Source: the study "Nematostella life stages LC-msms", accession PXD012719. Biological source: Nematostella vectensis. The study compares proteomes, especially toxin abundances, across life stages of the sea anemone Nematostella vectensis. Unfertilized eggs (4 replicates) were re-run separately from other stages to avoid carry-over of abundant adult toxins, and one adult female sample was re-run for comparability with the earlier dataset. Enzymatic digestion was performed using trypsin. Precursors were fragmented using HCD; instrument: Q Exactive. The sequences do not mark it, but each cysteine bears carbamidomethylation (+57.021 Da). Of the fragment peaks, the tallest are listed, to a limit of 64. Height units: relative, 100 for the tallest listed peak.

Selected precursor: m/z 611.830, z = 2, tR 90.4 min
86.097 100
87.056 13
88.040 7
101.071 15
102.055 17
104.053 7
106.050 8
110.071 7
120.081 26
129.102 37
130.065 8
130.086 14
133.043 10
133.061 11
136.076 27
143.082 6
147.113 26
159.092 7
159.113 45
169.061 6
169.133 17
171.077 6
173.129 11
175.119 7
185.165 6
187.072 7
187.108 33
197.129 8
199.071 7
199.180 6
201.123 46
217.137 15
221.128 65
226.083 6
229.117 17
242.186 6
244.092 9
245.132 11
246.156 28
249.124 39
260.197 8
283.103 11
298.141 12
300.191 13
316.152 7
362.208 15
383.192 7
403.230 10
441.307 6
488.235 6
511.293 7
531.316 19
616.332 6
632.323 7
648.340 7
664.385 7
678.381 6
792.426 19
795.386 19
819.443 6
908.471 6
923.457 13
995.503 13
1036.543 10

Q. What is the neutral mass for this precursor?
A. It comes to 1221.645 Da, via (m/z − 1.00728) × 2.

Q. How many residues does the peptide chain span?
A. 11 residues in total.

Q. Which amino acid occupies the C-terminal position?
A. K = lysine.

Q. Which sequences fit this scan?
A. SVLMNFPSSIK
Est. probability: 99%

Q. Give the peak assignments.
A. 86.10 [imm(L/I)], 159.11 [a2+], 129.10 [y1-H2O+], 187.11 [b2+], 147.11 [y1+], 120.08 [imm(F)], 792.43 [y7+], 531.32 [y5+], 130.09 [y1-NH3+], 923.46 [y8+], 300.19 [b3+], 87.06 [imm(N)], 1036.54 [y9+], 260.20 [y2+], 104.05 [imm(M)], 678.38 [y6+], 242.19 [y2-H2O+]

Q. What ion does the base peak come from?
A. The ion imm(L/I) accounts for m/z 86.097: the immonium ion of leucine or isoleucine.